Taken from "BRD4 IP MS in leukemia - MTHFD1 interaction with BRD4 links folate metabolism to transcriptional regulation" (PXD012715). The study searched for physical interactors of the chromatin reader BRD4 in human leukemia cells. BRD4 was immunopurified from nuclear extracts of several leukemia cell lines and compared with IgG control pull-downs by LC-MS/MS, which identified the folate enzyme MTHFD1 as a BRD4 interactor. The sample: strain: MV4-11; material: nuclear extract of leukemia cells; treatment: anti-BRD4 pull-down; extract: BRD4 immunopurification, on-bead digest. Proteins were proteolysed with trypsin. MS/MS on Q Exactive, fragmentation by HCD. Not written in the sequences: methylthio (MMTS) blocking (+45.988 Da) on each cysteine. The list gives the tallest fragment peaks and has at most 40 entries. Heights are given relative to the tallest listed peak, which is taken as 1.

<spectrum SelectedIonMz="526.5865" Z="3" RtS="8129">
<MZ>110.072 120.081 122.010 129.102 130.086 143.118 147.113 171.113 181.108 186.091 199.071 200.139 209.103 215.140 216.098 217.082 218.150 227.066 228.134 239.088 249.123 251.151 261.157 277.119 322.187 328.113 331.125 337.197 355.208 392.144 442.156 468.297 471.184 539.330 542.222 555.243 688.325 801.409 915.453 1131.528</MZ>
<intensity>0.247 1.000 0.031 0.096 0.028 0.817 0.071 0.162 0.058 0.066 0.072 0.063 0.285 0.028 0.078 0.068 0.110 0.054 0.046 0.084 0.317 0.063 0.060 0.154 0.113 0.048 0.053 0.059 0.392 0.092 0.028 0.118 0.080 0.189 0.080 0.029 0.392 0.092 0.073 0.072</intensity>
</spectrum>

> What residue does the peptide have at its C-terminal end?
Residue: lysine (K).

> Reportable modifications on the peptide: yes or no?
No modification to report.

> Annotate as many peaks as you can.
imm. H at 110.07, imm. F at 120.08, y1-H2O at 129.10, y1-NH3 at 130.09, a2 at 143.12, y1 at 147.11, b2 at 171.11, internal-HA-CO at 181.11, internal-DT-H2O at 199.07, y2-H2O at 200.14, internal-HA at 209.10, internal-TN at 216.10, internal-DT at 217.08, y2 at 218.15, internal-NL at 228.13, internal-FE-CO at 249.12, internal-IH at 251.15, internal-LF at 261.16, internal-FE at 277.12, internal-AIH at 322.19, internal-DTN at 331.13, y3-H2O at 337.20, y3 at 355.21, internal-FED at 392.14, y4 at 468.30, internal-CAIH at 471.18, y5 at 539.33, y6 at 688.33, y7 at 801.41, y8 at 915.45, y10 at 1131.53

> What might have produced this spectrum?
GLFEDTNLCAIHAK [99%]

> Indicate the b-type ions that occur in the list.
b2.

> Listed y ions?
y1, y2, y3, y4, y5, y6, y7, y8 and y10.

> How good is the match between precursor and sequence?
theoretical_mz=526.5865; error=-0.1 ppm.